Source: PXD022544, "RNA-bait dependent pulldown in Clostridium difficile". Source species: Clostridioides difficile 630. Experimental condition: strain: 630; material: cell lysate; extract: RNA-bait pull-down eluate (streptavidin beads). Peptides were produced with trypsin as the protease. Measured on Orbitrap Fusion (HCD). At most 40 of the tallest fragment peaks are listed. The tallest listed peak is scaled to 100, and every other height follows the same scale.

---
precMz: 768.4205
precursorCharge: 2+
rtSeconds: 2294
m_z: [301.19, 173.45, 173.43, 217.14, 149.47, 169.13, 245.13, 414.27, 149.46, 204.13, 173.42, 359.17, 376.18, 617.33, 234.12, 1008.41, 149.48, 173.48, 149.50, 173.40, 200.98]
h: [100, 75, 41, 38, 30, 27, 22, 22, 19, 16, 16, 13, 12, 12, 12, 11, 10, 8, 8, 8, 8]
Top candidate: IMNFGAFVEILPGK (90%)
Modifications: none
Precursor error: +3.0 ppm
Explained intensity: 41%
Organism: Clostridioides difficile
Observed mass: 1534.826 Da
Stretches of unproven order: I1-M2, F4-I10, G13-K14
Fragment annotation: 204.13 y2, 217.14 a2, 245.13 b2, 301.19 y3, 359.17 b3, 414.27 y4